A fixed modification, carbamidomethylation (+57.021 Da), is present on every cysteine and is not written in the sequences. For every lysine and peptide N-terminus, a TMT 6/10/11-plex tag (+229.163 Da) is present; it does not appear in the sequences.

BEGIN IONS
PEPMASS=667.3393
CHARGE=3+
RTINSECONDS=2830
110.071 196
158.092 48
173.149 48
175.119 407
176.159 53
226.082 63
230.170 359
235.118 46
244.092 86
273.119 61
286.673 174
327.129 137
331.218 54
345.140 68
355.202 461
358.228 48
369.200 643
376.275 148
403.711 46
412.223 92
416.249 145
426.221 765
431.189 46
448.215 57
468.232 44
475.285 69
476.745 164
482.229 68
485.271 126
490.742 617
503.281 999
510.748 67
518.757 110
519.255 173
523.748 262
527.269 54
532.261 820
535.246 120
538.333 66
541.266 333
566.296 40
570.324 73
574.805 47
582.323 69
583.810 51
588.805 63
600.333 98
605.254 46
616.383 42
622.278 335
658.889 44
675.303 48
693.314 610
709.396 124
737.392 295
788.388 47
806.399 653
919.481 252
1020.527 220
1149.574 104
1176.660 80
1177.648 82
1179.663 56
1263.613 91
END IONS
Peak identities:
110.07 → H immonium
158.09 → y1-NH3
175.12 → y1
226.08 → int NE-H2O
230.17 → tag ion
235.12 → int PH
244.09 → int NE
273.12 → y2-NH3
327.13 → int NET-H2O
345.14 → int NET
369.20 → b4^2
416.25 → b1
426.22 → b5^2
431.19 → y4-NH3
448.22 → y4
475.29 → a2
482.23 → b6-NH3^2
485.27 → b2-H2O
490.74 → b6^2
503.28 → b2
532.26 → b7-H2O^2
535.25 → y5
541.27 → b7^2
582.32 → b3-H2O
588.81 → b8-H2O^2
600.33 → b3
605.25 → y6-NH3
622.28 → y6
675.30 → y7-H2O
693.31 → y7
709.40 → a4
737.39 → b4
788.39 → y8-H2O
806.40 → y8
919.48 → y9
1020.53 → y10
1149.57 → y11
1263.61 → y12
Peptide matches: {"WSPHNETILASSGTDR": "99%"}
Chemical formula: C83[13C]4H135N24[15N]O29 | Matched intensity: 78% | Bond coverage: 13 of 15 | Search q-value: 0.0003 | Measured neutral mass: 1998.996 Da

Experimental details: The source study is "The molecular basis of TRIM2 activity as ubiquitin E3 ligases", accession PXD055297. The study's record names Homo sapiens and Mus musculus. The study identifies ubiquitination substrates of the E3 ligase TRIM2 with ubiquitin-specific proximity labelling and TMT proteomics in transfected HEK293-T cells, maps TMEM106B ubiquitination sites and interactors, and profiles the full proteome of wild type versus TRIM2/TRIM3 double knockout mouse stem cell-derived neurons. Sample conditions: method: TMT isobaric labelling, high pH reversed-phase fractionation, nanoLC-MS/MS DDA; fraction: fraction 11. Digested with trypsin. Precursors were fragmented using HCD.